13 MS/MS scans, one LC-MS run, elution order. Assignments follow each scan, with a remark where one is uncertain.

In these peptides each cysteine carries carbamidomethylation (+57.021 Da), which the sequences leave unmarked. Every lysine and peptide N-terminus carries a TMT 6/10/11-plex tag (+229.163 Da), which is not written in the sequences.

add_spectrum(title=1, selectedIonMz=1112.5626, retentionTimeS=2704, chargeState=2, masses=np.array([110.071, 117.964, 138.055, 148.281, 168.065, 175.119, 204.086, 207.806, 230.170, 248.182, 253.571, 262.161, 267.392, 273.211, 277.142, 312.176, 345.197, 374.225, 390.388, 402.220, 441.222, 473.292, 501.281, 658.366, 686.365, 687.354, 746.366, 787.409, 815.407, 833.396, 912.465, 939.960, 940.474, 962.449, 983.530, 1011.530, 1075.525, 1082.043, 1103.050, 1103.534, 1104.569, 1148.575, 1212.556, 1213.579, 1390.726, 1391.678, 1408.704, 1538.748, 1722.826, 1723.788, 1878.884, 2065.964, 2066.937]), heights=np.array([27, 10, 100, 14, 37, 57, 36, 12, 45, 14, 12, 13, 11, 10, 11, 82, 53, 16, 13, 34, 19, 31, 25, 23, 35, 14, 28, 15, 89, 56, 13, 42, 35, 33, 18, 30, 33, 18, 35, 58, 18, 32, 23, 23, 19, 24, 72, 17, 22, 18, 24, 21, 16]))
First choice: DGVGQEPVHLESPAHEHR isolated at M+1 (confidence 0.99)
Share of listed intensity explained: 70%; Bonds covered: 14 of 17; Species: Bos taurus
Peak identities: 175.119 -> y1+, 312.176 -> y2+, 441.222 -> y3+, 746.366 -> y6+, 833.396 -> y7+, 962.449 -> y8+, 1075.525 -> y9+, 1408.704 -> y12+, 1722.826 -> y15+, 1878.884 -> y17+, 939.960 -> y17++, 345.197 -> b1+, 402.220 -> b2+, 501.281 -> b3+, 686.365 -> b5+, 815.407 -> b6+, 912.465 -> b7+, 1011.530 -> b8+, 1148.575 -> b9+, 1390.726 -> b11+, 1391.678 -> y12-NH3+, 687.354 -> b11-NH3++, 374.225 -> a2+, 473.292 -> a3+, 658.366 -> a5+, 787.409 -> a6+, 983.530 -> a8+, 1103.050 -> p-H2O++, 1103.534 -> p-NH3++, 110.071 -> imm(H), 230.170 -> whole tag

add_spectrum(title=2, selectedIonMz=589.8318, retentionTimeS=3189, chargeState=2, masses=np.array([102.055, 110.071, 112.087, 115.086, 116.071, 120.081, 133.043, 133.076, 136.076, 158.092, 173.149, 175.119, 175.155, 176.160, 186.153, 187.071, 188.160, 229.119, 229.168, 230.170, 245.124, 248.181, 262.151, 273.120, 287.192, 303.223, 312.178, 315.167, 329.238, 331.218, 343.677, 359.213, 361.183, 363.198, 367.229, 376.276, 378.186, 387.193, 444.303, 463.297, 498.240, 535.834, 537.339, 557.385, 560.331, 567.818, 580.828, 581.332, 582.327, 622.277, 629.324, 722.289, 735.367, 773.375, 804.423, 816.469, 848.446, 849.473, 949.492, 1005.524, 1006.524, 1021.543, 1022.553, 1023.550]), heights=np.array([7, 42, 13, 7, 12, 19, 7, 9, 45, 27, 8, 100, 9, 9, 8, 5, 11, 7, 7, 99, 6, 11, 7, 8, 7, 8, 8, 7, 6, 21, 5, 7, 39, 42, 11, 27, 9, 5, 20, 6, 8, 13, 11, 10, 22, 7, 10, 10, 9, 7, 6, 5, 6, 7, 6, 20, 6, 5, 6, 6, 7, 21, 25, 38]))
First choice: TLISGDTSR (confidence 0.75) / none of these (confidence 0.25)
Peak identities: 175.119 -> y1+, 262.151 -> y2+, 363.198 -> y3+, 622.277 -> y6+, 735.367 -> y7+, 848.446 -> y8+, 331.218 -> b1+, 444.303 -> b2+, 557.385 -> b3+, 816.469 -> b6+, 158.092 -> y1-NH3+, 245.124 -> y2-NH3+, 303.223 -> a1+, 580.828 -> p-H2O++, 112.087 -> imm(R-NH3), 230.170 -> whole tag, 581.332 -> p-H2O++ 13C

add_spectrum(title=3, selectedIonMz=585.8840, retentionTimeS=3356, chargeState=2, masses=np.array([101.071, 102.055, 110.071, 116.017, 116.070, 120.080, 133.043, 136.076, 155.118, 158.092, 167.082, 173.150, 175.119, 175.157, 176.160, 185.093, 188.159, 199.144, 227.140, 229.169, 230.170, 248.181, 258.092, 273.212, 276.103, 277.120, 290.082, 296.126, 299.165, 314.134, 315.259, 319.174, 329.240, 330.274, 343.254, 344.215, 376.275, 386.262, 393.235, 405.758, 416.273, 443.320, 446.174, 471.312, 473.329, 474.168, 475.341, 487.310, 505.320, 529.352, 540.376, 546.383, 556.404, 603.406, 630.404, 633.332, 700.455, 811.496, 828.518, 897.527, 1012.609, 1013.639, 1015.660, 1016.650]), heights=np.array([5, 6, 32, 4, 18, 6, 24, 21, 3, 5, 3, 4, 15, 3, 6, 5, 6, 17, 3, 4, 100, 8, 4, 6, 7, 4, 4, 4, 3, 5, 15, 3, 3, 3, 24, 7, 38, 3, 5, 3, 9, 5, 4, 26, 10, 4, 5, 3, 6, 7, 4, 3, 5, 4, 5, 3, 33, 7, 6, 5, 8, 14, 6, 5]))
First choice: IQPGAVK (confidence 0.99)
Share of listed intensity explained: 45%; Bonds covered: 6 of 6; Species: Bos taurus
Peak identities: 376.275 -> y1+, 475.341 -> y2+, 546.383 -> y3+, 603.406 -> y4+, 700.455 -> y5+, 828.518 -> y6+, 343.254 -> b1+, 471.312 -> b2+, 529.352 -> y3-NH3+, 811.496 -> y6-NH3+, 315.259 -> a1+, 443.320 -> a2+, 540.376 -> a3+, 101.071 -> imm(Q), 230.170 -> whole tag

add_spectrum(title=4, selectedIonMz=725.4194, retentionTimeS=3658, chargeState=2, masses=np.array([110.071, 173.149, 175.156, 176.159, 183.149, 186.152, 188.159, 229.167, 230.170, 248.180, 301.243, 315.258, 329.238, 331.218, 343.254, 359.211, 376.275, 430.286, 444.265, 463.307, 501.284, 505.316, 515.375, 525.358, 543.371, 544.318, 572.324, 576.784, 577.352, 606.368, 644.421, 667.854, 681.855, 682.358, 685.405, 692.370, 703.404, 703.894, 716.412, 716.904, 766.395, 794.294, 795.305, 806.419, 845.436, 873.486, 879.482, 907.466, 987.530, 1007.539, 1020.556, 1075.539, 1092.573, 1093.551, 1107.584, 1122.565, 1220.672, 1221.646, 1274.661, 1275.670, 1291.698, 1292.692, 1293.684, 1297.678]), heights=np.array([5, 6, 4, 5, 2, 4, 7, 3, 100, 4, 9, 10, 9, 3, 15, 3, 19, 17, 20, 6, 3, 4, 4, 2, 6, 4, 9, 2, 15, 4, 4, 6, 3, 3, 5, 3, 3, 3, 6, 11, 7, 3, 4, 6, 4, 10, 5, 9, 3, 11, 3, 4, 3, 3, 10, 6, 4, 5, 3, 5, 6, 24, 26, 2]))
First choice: LSITNDNSK (confidence 0.75) / none of these (confidence 0.25)
Peak identities: 376.275 -> y1+, 463.307 -> y2+, 577.352 -> y3+, 692.370 -> y4+, 806.419 -> y5+, 907.466 -> y6+, 1020.556 -> y7+, 1107.584 -> y8+, 343.254 -> b1+, 430.286 -> b2+, 543.371 -> b3+, 644.421 -> b4+, 873.486 -> b6+, 987.530 -> b7+, 525.358 -> b3-H2O+, 315.258 -> a1+, 515.375 -> a3+, 716.412 -> p-H2O++, 716.904 -> p-NH3++, 230.170 -> whole tag

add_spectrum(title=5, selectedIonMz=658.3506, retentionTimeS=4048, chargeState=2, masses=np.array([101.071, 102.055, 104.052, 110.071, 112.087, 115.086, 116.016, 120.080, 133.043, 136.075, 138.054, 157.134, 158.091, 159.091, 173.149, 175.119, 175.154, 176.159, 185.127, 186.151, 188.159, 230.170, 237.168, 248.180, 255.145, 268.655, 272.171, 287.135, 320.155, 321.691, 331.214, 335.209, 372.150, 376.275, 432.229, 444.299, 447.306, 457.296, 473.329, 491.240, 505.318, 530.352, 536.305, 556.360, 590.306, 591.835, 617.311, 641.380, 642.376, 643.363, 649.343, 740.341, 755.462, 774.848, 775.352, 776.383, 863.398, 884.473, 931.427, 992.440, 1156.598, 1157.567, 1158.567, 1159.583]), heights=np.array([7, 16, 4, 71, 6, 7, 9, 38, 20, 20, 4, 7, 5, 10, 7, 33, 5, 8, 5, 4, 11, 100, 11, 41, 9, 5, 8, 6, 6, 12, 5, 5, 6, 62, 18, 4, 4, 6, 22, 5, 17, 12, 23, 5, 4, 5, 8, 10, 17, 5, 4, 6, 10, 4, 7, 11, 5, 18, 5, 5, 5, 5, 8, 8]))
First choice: SN[Deamidated]GQWQIPR (confidence 0.60) / none of these (confidence 0.40)
Peak identities: 175.119 -> y1+, 272.171 -> y2+, 884.473 -> y7+, 432.229 -> b2+, 617.311 -> b4+, 158.091 -> y1-NH3+, 255.145 -> y2-NH3+, 649.343 -> p-H2O++, 101.071 -> imm(Q), 112.087 -> imm(R-NH3), 159.091 -> imm(W), 230.170 -> whole tag

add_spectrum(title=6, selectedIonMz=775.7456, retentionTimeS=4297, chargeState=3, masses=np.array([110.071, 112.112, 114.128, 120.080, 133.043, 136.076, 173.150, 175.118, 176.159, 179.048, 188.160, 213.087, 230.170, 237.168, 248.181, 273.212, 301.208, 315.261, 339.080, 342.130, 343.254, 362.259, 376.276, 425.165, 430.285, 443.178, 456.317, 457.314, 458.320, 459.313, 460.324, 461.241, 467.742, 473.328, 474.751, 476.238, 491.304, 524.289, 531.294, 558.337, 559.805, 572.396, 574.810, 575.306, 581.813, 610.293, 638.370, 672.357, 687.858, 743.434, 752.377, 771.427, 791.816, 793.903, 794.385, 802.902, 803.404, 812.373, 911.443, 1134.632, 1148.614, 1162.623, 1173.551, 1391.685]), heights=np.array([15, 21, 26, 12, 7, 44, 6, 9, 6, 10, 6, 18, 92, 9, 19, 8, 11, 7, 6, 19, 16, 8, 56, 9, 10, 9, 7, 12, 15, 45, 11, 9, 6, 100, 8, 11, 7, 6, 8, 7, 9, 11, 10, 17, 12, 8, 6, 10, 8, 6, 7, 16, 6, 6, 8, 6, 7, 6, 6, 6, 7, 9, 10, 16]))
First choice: RPCFSALSPDETYVPK (confidence 0.40) / none of these (confidence 0.60)
Peak identities: 376.276 -> y1+, 473.328 -> y2+, 237.168 -> y2++, 572.396 -> y3+, 474.751 -> b6++, 531.294 -> b7++, 1148.614 -> b8+, 574.810 -> b8++, 342.130 -> internal PDE, 443.178 -> internal PDET, 461.241 -> internal TYVP, 120.080 -> imm(F), 133.043 -> imm(C(cam)), 136.076 -> imm(Y), 230.170 -> whole tag

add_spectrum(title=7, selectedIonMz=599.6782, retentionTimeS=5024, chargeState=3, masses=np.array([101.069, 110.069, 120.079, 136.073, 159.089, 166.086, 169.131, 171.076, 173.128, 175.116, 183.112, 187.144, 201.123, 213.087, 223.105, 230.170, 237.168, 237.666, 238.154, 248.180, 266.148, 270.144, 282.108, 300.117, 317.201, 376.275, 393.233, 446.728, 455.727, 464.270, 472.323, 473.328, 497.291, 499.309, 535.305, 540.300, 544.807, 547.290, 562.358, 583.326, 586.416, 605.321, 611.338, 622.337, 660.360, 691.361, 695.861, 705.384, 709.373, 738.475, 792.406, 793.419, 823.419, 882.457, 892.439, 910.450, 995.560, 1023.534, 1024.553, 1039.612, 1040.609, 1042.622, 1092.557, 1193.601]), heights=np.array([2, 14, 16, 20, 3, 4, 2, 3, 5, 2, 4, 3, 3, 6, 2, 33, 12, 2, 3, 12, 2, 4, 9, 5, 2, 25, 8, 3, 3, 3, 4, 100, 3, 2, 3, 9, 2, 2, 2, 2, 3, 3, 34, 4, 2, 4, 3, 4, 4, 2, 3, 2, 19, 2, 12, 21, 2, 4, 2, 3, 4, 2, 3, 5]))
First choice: YFAPDSLSTIPK (confidence 0.99)
Share of listed intensity explained: 73%; Bonds covered: 9 of 11; Species: Bos taurus
Peak identities: 376.275 -> y1+, 473.328 -> y2+, 237.168 -> y2++, 586.416 -> y3+, 393.233 -> b1+, 540.300 -> b2+, 611.338 -> b3+, 823.419 -> b5+, 910.450 -> b6+, 1023.534 -> b7+, 892.439 -> b6-H2O+, 1092.557 -> b8-H2O+, 1193.601 -> b9-H2O+, 882.457 -> a6+, 173.128 -> internal SL-CO, 183.112 -> internal SL-H2O, 201.123 -> internal SL, 213.087 -> internal PD, 282.108 -> internal PDS-H2O, 300.117 -> internal PDS, 120.079 -> imm(F), 136.073 -> imm(Y), 230.170 -> whole tag

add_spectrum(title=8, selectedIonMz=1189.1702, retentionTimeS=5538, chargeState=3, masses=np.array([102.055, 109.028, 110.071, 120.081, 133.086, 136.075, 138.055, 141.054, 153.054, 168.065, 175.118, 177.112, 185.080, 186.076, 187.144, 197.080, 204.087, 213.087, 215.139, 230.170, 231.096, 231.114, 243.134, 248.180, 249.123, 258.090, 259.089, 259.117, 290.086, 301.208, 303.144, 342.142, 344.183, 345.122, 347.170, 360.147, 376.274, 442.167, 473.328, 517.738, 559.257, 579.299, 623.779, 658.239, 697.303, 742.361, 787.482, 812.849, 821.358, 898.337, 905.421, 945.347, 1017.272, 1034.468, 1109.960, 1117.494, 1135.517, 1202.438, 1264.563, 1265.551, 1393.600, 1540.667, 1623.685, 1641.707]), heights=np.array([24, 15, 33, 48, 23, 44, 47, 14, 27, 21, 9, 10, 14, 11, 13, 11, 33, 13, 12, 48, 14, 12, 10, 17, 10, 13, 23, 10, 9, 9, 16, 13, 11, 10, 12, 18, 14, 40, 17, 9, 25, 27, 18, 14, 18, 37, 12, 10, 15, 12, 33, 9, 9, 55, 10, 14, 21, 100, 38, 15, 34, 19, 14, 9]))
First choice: AYDYYETEEFTIEEYSVPCSAESEHGND isolated at M+2 (confidence 0.99)
Share of listed intensity explained: 60%; Bonds covered: 14 of 27; Species: Bos taurus
Peak identities: 442.167 -> y4+, 658.239 -> y6+, 945.347 -> y9+, 1202.438 -> y11+, 301.208 -> b1+, 579.299 -> b3+, 742.361 -> b4+, 905.421 -> b5+, 1034.468 -> b6+, 1135.517 -> b7+, 1264.563 -> b8+, 1393.600 -> b9+, 1540.667 -> b10+, 1641.707 -> b11+, 1117.494 -> b7-H2O+, 1623.685 -> b11-H2O+, 187.144 -> internal TI-CO, 213.087 -> internal ET-H2O, 215.139 -> internal TI, 231.096 -> internal ET, 231.114 -> internal FT-H2O, 243.134 -> internal IE, 249.123 -> internal FT, 258.090 -> internal PC, 344.183 -> internal TIE, 345.122 -> internal PCS, 102.055 -> imm(E), 110.071 -> imm(H), 120.081 -> imm(F), 136.075 -> imm(Y), 230.170 -> whole tag

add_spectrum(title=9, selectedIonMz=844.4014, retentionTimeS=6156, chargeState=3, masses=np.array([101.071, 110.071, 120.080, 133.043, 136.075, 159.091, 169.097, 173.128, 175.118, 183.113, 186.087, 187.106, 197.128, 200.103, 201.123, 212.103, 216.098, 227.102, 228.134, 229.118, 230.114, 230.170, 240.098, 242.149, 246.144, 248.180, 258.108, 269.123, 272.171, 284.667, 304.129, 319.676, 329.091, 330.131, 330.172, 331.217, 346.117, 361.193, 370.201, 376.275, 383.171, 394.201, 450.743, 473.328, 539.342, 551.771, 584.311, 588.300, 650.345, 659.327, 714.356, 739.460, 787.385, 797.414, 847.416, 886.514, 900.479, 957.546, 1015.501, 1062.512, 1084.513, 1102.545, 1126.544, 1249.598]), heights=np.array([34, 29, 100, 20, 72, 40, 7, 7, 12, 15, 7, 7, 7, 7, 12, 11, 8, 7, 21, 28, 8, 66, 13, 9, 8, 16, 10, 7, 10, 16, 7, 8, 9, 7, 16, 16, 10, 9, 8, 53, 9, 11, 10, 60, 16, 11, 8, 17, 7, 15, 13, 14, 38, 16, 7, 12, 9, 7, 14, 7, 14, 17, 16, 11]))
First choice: TPCAQLN[Deamidated]SFLQEYGTQGCQV (confidence 0.90)
Share of listed intensity explained: 46%; Bonds covered: 9 of 19
Peak identities: 246.144 -> y2+, 331.217 -> b1+, 588.300 -> b3+, 659.327 -> b4+, 787.385 -> b5+, 900.479 -> b6+, 1015.501 -> b7+, 1102.545 -> b8+, 1249.598 -> b9+, 228.134 -> y2-H2O+, 229.118 -> y2-NH3+, 1084.513 -> b8-H2O+, 346.117 -> internal QGC, 101.071 -> imm(Q), 120.080 -> imm(F), 133.043 -> imm(C(cam)), 136.075 -> imm(Y), 230.170 -> whole tag

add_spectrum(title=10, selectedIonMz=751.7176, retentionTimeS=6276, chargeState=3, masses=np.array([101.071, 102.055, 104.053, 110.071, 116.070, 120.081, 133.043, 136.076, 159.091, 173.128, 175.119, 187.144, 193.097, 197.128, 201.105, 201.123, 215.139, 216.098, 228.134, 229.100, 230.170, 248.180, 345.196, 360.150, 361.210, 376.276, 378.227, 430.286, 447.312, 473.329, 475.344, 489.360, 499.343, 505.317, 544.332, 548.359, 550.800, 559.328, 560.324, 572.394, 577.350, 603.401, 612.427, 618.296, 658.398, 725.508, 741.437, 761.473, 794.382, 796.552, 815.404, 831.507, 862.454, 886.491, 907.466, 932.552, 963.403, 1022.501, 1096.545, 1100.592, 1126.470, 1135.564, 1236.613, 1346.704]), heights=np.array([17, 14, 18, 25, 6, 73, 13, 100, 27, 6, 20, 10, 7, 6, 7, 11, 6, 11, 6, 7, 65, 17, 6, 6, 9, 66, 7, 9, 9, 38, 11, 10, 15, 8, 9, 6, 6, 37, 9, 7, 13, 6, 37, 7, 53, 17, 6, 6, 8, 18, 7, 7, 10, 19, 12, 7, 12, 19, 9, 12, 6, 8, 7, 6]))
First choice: TVEVPMMTLDLET[Dehydrated]PYFR (confidence 0.55) / TVEVPMMTLDLE[Dehydrated]TPYFR (confidence 0.30) / none of these (confidence 0.15)
Same sequence; the site is what is uncertain.
Peak identities (top candidate): 175.119 -> y1+, 794.382 -> y6+, 907.466 -> y7+, 1022.501 -> y8+, 1236.613 -> y10+, 430.286 -> b2+, 559.328 -> b3+, 658.398 -> b4+, 886.491 -> b6+, 1346.704 -> b10+, 102.055 -> imm(E), 104.053 -> imm(M), 120.081 -> imm(F), 136.076 -> imm(Y), 230.170 -> whole tag

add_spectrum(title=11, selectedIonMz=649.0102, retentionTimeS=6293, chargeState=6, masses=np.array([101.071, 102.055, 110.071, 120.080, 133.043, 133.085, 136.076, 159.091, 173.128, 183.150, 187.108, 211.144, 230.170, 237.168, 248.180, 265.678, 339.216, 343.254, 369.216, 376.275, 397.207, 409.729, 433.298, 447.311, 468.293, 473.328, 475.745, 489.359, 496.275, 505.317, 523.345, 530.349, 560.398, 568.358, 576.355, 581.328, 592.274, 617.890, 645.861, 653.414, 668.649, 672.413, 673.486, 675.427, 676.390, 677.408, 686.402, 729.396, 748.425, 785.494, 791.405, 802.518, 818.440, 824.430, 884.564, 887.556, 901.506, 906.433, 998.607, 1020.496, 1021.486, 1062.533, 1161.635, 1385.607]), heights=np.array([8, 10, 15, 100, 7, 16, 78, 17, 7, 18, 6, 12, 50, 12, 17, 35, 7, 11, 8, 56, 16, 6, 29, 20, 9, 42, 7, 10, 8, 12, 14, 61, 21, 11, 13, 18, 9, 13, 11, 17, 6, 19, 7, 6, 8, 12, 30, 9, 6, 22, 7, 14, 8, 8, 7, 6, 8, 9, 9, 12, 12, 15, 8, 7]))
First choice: IFGEDDNYSDVVDAAPPTRPGAGAGSVLPLFPGK isolated at M+1 (confidence 0.90)
Share of listed intensity explained: 52%; Bonds covered: 12 of 33; Species: Bos taurus
Peak identities: 376.275 -> y1+, 433.298 -> y2+, 530.349 -> y3+, 265.678 -> y3++, 677.408 -> y4+, 339.216 -> y4++, 887.556 -> y6+, 686.402 -> y12++, 343.254 -> b1+, 676.390 -> b4+, 791.405 -> b5+, 906.433 -> b6+, 1020.496 -> b7+, 1385.607 -> b10+, 183.150 -> internal LP-CO, 187.108 -> internal SV, 211.144 -> internal LP, 102.055 -> imm(E), 120.080 -> imm(F), 136.076 -> imm(Y), 230.170 -> whole tag

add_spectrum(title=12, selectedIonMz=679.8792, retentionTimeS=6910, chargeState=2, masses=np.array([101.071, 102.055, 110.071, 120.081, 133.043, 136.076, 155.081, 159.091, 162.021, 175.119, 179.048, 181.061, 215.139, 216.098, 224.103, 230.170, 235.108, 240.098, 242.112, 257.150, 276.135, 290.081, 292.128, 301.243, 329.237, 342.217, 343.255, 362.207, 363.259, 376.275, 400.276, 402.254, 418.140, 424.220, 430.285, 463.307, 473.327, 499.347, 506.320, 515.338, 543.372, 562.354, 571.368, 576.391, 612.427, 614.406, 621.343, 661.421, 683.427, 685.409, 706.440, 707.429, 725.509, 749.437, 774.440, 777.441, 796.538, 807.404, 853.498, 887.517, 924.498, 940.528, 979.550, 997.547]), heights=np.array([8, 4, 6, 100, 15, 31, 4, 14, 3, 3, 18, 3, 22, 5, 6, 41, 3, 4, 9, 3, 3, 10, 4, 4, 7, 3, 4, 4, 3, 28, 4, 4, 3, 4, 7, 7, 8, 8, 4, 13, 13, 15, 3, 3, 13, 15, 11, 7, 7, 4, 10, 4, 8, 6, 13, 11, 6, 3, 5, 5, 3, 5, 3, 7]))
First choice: VTIYFSGFLT[Dehydrated] (confidence 0.90)
Share of listed intensity explained: 44%; Bonds covered: 9 of 9; Species: Bos taurus
Peak identities: 102.055 -> y1+, 215.139 -> y2+, 362.207 -> y3+, 329.237 -> b1+, 430.285 -> b2+, 543.372 -> b3+, 706.440 -> b4+, 853.498 -> b5+, 940.528 -> b6+, 997.547 -> b7+, 979.550 -> b7-H2O+, 301.243 -> a1+, 292.128 -> internal FSG, 424.220 -> internal IYF, 120.081 -> imm(F), 136.076 -> imm(Y), 230.170 -> whole tag

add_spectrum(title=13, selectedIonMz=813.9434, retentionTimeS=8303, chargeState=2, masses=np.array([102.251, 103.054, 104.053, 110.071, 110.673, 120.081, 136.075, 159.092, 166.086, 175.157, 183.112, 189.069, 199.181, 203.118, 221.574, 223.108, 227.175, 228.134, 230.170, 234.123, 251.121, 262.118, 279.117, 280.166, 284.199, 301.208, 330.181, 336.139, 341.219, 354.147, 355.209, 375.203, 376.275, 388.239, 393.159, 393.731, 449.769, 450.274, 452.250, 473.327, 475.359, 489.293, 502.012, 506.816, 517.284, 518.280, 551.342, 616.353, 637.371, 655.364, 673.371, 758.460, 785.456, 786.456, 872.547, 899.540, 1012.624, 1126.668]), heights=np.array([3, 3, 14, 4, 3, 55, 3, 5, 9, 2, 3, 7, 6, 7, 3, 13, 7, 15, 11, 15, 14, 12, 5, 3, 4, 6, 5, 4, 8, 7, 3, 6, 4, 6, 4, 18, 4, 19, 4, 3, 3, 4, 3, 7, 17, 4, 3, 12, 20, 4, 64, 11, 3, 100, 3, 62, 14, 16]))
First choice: ASEVGLLLNFMGF (confidence 0.99)
Share of listed intensity explained: 78%; Bonds covered: 12 of 12
Peak identities: 166.086 -> y1+, 223.108 -> y2+, 354.147 -> y3+, 301.208 -> b1+, 388.239 -> b2+, 517.284 -> b3+, 616.353 -> b4+, 673.371 -> b5+, 786.456 -> b6+, 899.540 -> b7+, 1012.624 -> b8+, 1126.668 -> b9+, 336.139 -> y3-H2O+, 655.364 -> b5-H2O+, 758.460 -> a6+, 189.069 -> internal MG, 199.181 -> internal LL-CO, 227.175 -> internal LL, 228.134 -> internal LN, 234.123 -> internal NF-CO, 251.121 -> internal FM-CO, 262.118 -> internal NF, 279.117 -> internal FM, 284.199 -> internal GLL, 341.219 -> internal LLN, 375.203 -> internal LNF, 393.159 -> internal NFM, 104.053 -> imm(M), 120.081 -> imm(F), 230.170 -> whole tag

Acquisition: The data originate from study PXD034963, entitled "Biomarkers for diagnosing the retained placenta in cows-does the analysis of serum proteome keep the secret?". Sample origin: Bos taurus. The study asked whether the serum proteome of dairy cows reveals biomarkers of retained placenta. Serum collected 12-24 h after calving from 9 cows with retained placenta and 6 with physiologic puerperium was compared by TMT-labelled LC-MS/MS, with each run holding five samples plus a pooled internal standard. Experimental condition: material: serum; time: 12-24 h after calving; mixed groups: retained placenta and physiologic puerperium samples plus pooled internal standard. Protease for the digest: trypsin. The measurements were made on Q Exactive.